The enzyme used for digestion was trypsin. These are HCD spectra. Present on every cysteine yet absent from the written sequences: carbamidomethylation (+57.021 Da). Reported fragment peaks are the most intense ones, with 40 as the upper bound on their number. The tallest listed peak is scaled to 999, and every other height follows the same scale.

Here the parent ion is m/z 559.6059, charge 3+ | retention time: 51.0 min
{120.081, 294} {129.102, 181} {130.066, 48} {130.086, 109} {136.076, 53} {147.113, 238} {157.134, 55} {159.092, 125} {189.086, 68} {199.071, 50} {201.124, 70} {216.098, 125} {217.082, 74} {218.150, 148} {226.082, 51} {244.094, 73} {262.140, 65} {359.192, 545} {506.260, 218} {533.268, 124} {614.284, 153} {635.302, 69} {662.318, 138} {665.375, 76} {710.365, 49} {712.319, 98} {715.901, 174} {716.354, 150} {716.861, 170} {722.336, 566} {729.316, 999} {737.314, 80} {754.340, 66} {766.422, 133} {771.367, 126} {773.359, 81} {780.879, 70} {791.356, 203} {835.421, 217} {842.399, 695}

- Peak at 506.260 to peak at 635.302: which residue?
  Difference 129.042, in line with glutamate (E) (residue mass 129.043).

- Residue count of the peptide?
  14 residues long.

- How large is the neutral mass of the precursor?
  M = (m/z − 1.00728) × 3 = 1675.796 Da.

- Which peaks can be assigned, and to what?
  147.11: y1
262.14: y2
359.19: y3
506.26: y4
635.30: y5
722.34: y6
835.42: y7
614.28: b5
729.32: b6
842.40: b7
129.10: y1-18
130.09: y1-17
189.09: SE-28 internal
199.07: SE-18 internal
201.12: IS internal
217.08: SE internal
120.08: imm(F)

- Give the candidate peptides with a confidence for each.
  DRINDDLISEFPDK, confident, 99%

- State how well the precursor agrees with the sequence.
  Error -5.6 ppm vs. calculated m/z 559.6091.

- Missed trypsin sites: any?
  1; cleavage was missed after R2.